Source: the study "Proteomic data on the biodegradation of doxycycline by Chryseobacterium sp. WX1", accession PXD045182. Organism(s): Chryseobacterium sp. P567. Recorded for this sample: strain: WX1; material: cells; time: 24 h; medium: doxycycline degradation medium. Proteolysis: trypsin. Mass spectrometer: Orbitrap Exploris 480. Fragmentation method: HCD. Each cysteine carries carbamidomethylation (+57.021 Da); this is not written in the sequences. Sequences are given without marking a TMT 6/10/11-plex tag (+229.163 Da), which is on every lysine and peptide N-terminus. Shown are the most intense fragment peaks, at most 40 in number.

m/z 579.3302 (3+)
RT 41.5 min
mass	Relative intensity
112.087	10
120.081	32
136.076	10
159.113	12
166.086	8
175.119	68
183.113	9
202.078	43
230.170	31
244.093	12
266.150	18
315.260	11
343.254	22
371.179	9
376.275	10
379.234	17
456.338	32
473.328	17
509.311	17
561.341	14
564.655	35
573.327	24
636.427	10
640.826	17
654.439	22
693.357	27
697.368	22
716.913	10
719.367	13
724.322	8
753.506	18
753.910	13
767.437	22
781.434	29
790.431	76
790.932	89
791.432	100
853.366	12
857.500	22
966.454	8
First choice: LLPTVIEVTSQER + a sodium ion in place of a proton (+21.982 Da) (site open) (confidence 90%)
Protein: Taurine catabolism dioxygenase TauD (EU348_10555, A0A411DMK7)
Location: 17-29
Fragment ions:
y1: 175.12
b2: 456.34
intact tag: 230.17
p-H2O 3+: 573.33
y12 2+: 697.37
b4: 654.44
b1: 343.25
b5: 753.51
y11 2+: 640.83
y6: 719.37
y7-NH3: 853.37
a1: 315.26
b4-H2O: 636.43
R-NH3 immonium: 112.09
y8-NH3: 966.45